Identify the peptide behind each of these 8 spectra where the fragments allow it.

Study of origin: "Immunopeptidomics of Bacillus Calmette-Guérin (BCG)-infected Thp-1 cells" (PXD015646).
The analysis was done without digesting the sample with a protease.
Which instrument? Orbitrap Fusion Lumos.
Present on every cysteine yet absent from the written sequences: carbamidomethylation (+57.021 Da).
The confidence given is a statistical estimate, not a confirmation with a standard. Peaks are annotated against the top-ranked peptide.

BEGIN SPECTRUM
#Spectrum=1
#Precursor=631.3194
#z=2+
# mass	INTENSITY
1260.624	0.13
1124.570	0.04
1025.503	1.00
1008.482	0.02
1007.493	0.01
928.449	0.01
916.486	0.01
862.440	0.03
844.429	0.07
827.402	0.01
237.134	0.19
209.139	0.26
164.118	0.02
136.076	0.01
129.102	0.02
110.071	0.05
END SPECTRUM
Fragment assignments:
827.402 y(6)
928.449 y(7)
1025.503 y(8)
1124.570 y(9)
237.134 b(2)
1007.493 y(8)-H2O
1008.482 y(8)-NH3
209.139 a(2)
110.071 immonium H
136.076 immonium Y
Proposed sequence: HVPTFRVQDY
ID confidence: 0.90
Formula: C58H84N16O16 | Precursor error: -0.7 ppm

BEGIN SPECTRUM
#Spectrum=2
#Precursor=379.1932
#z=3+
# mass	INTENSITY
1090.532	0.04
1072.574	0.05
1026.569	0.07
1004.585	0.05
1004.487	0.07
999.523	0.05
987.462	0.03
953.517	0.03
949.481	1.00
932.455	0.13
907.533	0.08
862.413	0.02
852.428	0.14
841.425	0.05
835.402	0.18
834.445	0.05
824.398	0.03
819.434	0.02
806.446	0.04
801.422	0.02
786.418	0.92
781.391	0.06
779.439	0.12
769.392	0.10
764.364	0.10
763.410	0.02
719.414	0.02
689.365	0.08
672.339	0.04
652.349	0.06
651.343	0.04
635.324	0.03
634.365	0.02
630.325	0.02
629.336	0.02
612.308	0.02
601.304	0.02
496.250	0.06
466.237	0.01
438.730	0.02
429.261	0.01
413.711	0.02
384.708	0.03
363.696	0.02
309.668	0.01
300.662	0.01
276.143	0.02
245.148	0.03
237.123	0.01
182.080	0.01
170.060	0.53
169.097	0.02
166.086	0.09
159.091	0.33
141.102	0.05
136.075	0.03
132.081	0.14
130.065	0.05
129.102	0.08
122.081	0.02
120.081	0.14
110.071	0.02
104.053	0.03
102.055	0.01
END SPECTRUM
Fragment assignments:
182.080 y(1)
496.250 y(4)
652.349 y(5)
781.391 y(6)
852.428 y(7)
949.481 y(8)
635.324 y(5)-NH3
764.364 y(6)-NH3
835.402 y(7)-NH3
932.455 y(8)-NH3
466.237 y(8)-H2O++
612.308 internal PAERSA
102.055 immonium E
136.075 immonium Y
159.091 immonium W
Proposed sequence: WPAERSARY
ID confidence: 0.99
Formula: C51H74N16O14 | Precursor error: +0.6 ppm

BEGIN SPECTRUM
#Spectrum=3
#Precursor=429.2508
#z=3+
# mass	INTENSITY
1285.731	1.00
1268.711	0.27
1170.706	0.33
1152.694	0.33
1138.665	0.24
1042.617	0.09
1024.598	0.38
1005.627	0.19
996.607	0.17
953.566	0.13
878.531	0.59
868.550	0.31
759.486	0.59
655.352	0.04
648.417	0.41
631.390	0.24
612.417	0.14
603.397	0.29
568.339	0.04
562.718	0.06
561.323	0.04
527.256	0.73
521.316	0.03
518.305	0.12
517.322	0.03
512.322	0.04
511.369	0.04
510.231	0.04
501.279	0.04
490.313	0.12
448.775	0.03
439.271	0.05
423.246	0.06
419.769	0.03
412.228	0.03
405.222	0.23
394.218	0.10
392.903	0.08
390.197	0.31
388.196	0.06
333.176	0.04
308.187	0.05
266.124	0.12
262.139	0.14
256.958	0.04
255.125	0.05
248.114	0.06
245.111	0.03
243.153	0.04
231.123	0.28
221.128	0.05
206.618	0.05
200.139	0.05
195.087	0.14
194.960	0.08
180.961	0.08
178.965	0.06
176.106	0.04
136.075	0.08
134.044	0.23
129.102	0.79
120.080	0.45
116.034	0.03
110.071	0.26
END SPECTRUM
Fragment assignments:
134.044 y(1)
262.139 y(2)
333.176 y(3)
390.197 y(4)
527.256 y(5)
655.352 y(6)
1138.665 y(10)
405.222 b(3)
518.305 b(4)
631.390 b(5)
759.486 b(6)
448.775 b(7)++
953.566 b(8)
1024.598 b(9)
1152.694 b(10)
116.034 y(1)-H2O
245.111 y(2)-NH3
510.231 y(5)-NH3
255.125 y(5)-H2O++
561.323 y(10)-NH3++
388.196 b(3)-NH3
501.279 b(4)-NH3
878.531 b(7)-H2O
568.339 b(10)-NH3++
221.128 a(2)
490.313 a(4)
603.397 a(5)
996.607 a(9)
423.246 p-H2O+++
1285.731 p
195.087 internal HG
200.139 internal AK
266.124 internal HGA
394.218 internal KHGA
511.369 internal RILK
110.071 immonium H
120.080 immonium F
Proposed sequence: FTRILKHGAKD
ID confidence: 0.99
Formula: C58H96N18O15 | Precursor error: +0.2 ppm

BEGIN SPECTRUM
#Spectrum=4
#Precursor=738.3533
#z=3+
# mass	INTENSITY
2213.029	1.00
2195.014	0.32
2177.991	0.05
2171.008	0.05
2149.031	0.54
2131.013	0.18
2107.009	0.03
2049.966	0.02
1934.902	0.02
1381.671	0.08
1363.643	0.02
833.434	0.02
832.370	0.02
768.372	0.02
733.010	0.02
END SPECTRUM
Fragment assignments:
833.434 y(6)
1381.671 y(10)
832.370 b(8)
1934.902 b(16)
1363.643 y(10)-H2O
768.372 b(8)-CH4SO
2213.029 p
Proposed sequence: GKM[Oxidation]GGRNDYRNDQRNRPY
ID confidence: 0.60
Next best: anything else (confidence 0.40)

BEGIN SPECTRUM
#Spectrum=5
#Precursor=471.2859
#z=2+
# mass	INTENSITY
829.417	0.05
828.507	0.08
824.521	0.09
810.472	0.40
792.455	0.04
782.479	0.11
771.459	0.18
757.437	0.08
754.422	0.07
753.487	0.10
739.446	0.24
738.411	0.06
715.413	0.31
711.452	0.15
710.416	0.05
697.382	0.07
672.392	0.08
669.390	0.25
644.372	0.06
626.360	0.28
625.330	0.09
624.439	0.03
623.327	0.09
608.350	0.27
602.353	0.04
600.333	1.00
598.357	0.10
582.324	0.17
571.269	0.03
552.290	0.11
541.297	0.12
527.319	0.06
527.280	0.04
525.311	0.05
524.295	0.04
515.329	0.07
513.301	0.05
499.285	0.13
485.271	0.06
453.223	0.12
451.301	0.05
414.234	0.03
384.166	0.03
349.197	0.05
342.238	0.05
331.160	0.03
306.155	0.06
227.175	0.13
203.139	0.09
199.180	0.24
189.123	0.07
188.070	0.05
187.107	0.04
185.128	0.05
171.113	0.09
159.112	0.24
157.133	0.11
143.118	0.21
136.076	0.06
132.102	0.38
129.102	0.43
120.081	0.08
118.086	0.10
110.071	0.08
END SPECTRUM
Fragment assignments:
132.102 y(1)
342.238 y(3)
672.392 y(6)
771.459 y(7)
171.113 b(2)
513.301 b(5)
600.333 b(6)
697.382 b(7)
349.197 b(7)++
810.472 b(8)
227.175 y(2)-H2O
582.324 b(6)-H2O
792.455 b(8)-H2O
143.118 a(2)
669.390 a(7)
782.479 a(8)
331.160 internal KDS
Proposed sequence: GLVKDSPLL
ID confidence: 0.99
Formula: C43H76N10O13 | Precursor error: -2.2 ppm

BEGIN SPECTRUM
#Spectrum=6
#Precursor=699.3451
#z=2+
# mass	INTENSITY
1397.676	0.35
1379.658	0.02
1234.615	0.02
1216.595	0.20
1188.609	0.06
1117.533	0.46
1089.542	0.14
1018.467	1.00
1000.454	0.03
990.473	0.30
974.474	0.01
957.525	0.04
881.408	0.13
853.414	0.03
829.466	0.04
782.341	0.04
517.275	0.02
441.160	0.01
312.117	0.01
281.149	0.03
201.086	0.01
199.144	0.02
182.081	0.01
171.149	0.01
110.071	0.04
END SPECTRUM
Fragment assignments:
182.081 y(1)
281.149 y(2)
517.275 y(4)
829.466 y(7)
957.525 y(8)
312.117 b(3)
441.160 b(4)
782.341 b(7)
881.408 b(8)
1018.467 b(9)
1117.533 b(10)
1216.595 b(11)
1000.454 b(9)-H2O
853.414 a(8)
990.473 a(9)
1089.542 a(10)
1188.609 a(11)
1397.676 p
171.149 internal VV-CO
199.144 internal VV
201.086 internal EA
110.071 immonium H
Proposed sequence: [Gln->pyro-Glu]-QEAEQGRVHVVY
ID confidence: 0.99
Formula: C61H92N18O20 | Precursor error: +1.5 ppm

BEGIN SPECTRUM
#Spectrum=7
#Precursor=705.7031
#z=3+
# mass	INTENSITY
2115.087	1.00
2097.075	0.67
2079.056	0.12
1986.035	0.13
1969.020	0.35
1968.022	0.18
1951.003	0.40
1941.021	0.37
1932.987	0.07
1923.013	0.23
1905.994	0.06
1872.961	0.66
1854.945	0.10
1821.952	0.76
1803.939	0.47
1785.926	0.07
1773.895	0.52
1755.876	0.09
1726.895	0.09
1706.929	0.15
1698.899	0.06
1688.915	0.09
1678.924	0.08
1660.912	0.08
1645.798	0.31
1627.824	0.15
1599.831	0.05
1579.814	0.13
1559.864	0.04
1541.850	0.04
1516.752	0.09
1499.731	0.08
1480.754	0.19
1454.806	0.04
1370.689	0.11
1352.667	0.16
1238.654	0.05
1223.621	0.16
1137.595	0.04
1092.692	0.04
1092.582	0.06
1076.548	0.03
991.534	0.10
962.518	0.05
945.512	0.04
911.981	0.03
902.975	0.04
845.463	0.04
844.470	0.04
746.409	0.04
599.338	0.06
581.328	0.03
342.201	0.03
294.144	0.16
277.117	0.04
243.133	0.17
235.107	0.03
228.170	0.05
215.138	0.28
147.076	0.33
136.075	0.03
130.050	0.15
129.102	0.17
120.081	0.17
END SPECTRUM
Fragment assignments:
147.076 y(1)
294.144 y(2)
1137.595 y(9)
1238.654 y(10)
1516.752 y(12)
1645.798 y(13)
1773.895 y(14)
1872.961 y(15)
1986.035 y(16)
243.133 b(2)
342.201 b(3)
599.338 b(5)
746.409 b(6)
1559.864 b(13)
1706.929 b(14)
1821.952 b(15)
1969.020 b(16)
130.050 y(1)-NH3
277.117 y(2)-NH3
1352.667 y(11)-NH3
1499.731 y(12)-NH3
1755.876 y(14)-H2O
1854.945 y(15)-H2O
1968.022 y(16)-H2O
581.328 b(5)-H2O
1454.806 b(12)-H2O
1541.850 b(13)-H2O
1688.915 b(14)-H2O
1803.939 b(15)-H2O
1951.003 b(16)-H2O
215.138 a(2)
1678.924 a(14)
1941.021 a(16)
2115.087 p
228.170 internal VK
235.107 internal SF
120.081 immonium F
Proposed sequence: EIVKEFMTPRKLSFDFQ
ID confidence: 0.99
Formula: C98H151N23O27S | Precursor error: +0.2 ppm

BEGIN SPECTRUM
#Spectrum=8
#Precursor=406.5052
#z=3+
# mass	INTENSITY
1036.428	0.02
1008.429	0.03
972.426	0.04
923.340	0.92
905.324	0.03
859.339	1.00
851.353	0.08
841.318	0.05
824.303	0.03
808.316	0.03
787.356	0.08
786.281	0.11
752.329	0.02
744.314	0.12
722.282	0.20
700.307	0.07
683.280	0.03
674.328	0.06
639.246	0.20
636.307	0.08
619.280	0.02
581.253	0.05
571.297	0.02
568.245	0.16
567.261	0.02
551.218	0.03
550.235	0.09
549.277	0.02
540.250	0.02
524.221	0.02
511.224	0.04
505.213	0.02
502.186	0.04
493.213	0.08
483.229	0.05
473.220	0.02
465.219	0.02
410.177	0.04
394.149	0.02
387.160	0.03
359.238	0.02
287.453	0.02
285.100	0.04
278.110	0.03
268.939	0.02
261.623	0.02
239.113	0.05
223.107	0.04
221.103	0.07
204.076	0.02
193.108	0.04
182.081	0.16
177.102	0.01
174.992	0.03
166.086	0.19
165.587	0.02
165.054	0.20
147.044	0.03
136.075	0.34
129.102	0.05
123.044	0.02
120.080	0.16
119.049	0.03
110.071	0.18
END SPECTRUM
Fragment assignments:
182.081 y(1)
285.100 b(2)
808.316 b(6)
923.340 b(7)
1036.428 b(8)
221.103 b(2)-CH4SO
744.314 b(6)-CH4SO
859.339 b(7)-CH4SO
905.324 b(7)-H2O
972.426 b(8)-CH4SO
1008.429 a(8)
387.160 internal DRD
502.186 internal DRDD
524.221 internal HDRD
110.071 immonium H
136.075 immonium Y
Proposed sequence: HM[Oxidation]HDRDDLY
ID confidence: 0.99
Formula: C50H72N16O18S | Precursor error: +0.5 ppm